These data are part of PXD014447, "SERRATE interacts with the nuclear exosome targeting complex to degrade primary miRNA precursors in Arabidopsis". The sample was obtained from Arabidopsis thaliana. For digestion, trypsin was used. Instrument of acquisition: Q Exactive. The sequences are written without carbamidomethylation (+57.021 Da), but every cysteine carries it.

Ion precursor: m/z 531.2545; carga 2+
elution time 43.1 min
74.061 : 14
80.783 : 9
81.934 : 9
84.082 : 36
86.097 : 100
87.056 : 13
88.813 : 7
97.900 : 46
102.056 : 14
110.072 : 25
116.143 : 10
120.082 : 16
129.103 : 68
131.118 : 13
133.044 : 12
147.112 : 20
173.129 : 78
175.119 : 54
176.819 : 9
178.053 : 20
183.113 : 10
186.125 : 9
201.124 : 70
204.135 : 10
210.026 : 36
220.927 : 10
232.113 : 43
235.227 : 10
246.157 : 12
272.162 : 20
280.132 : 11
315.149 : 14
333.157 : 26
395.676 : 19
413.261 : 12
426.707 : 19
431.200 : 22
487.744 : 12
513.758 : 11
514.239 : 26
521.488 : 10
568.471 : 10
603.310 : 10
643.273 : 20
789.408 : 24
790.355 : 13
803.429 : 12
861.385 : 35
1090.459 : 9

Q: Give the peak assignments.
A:
mz,ion
175.119,y1+ +R
514.239,y4+ +HSD
643.273,y5+ +E
790.355,y6+ +F
395.676,y6++
861.385,y7+ +A
431.200,y7++
487.744,y8++ +L
201.124,b2+ +SL
272.162,b3+ +A
183.113,b2-H2O+
173.129,a2+
86.097,imm(L/I)
102.056,imm(E)
110.072,imm(H)
120.082,imm(F)

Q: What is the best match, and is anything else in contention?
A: {"SLAFEHSDR": 0.99}

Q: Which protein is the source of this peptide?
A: At4g10100 (At4g10110, Q8GW25), residues 104 to 112; the same sequence is also encoded elsewhere (other genes: 3).